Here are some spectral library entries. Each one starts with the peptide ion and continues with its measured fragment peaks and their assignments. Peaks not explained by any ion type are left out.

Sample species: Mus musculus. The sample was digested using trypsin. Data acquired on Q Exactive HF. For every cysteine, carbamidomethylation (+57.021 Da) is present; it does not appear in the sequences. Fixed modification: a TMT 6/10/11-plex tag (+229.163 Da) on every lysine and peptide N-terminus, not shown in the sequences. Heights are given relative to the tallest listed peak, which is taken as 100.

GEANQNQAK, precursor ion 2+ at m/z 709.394
1042.518: 5 b8, 971.476: 17 b7, 843.418: 7 b6, 729.375: 20 b5, 701.381: 7 a5, 700.883: 6 precursor-NH3²⁺, 689.417: 15 y4, 601.316: 27 b4, 575.372: 6 y3, 573.324: 5 a4,
487.273: 11 b3, 459.277: 5 a3, 447.314: 20 y2, 416.235: 24 b2, 388.240: 17 a2, 376.276: 37 y1, 287.192: 14 b1, 259.197: 4 a1, 230.171: 100 intact tag
ID confidence: 0.99

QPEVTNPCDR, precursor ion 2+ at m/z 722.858
1087.486: 35 y9, 990.433: 2 y8, 898.485: 6 b6, 861.390: 9 y7, 762.322: 6 y6, 683.394: 7 b4, 661.274: 5 y5, 655.398: 2 a4, 644.247: 6 y5-NH3, 584.326: 17 b3,
556.330: 3 a3, 547.230: 14 y4, 541.263: 3 internal PEVTN, 530.204: 20 y4-NH3, 487.162: 2 internal NPCD, 433.151: 7 y3-NH3, 427.220: 3 internal PEVT, 373.118: 10 internal PCD, 372.134: 2 internal NPC, 358.229: 46 b1,
330.234: 52 a1, 326.172: 9 internal PEV, 290.146: 3 y2, 276.066: 2 internal CD, 258.091: 10 internal PC, 230.171: 100 intact tag, 230.097: 4 internal PC-CO, 227.103: 17 internal PE, 199.108: 10 internal PE-CO, 175.119: 44 y1,
158.093: 8 y1-NH3
ID confidence: 0.99

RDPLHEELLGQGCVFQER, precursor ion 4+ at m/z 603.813
895.410: 13 y7, 848.495: 3 b5, 838.387: 8 y6, 759.417: 4 b11²⁺, 711.435: 6 b4, 695.387: 8 b10²⁺, 694.408: 5 b4-NH3, 683.441: 4 a4, 678.357: 21 y5, 666.878: 11 b9²⁺,
610.336: 41 b8²⁺, 606.289: 6 internal PLHEE, 579.289: 42 y4, 562.263: 4 y4-NH3, 553.793: 100 b7²⁺, 545.280: 7 b7-NH3²⁺, 544.788: 3 b7-H2O²⁺, 501.298: 19 b2, 489.272: 29 b6²⁺, 484.272: 7 b2-NH3,
480.759: 3 b6-NH3²⁺, 432.220: 11 y3, 424.751: 22 b5²⁺, 416.237: 4 b5-NH3²⁺, 415.194: 7 y3-NH3, 369.531: 5 b7³⁺, 304.162: 6 y2, 287.135: 3 y2-NH3, 276.134: 4 internal FQ, 267.109: 4 internal HE,
251.153: 5 b2²⁺, 243.109: 4 internal GQG, 230.170: 19 intact tag, 218.060: 6 internal GC, 186.087: 10 internal GQ, 175.119: 21 y1, 158.093: 6 y1-NH3, 133.043: 8 immonium C(cam), 120.081: 22 immonium F
ID confidence: 0.99

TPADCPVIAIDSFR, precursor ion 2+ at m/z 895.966
1460.719: 11 y13, 1177.608: 21 y10, 1017.573: 6 y9, 970.488: 4 b7, 871.419: 4 b6, 774.365: 15 b5, 708.369: 4 y6, 640.276: 5 internal PADCPV, 614.334: 19 b4, 507.220: 3 y4-NH3,
444.155: 11 internal PADC, 409.219: 38 y3, 381.250: 3 internal PVIA, 357.159: 4 internal CPV, 331.218: 22 b1, 322.188: 6 y2, 310.212: 4 internal PVI, 305.160: 3 y2-NH3, 303.223: 31 a1, 284.124: 12 internal PAD,
230.170: 100 intact tag, 197.128: 3 internal PV, 175.119: 25 y1, 169.134: 10 internal PV-CO, 158.093: 4 y1-NH3, 120.081: 12 immonium F
ID confidence: 0.99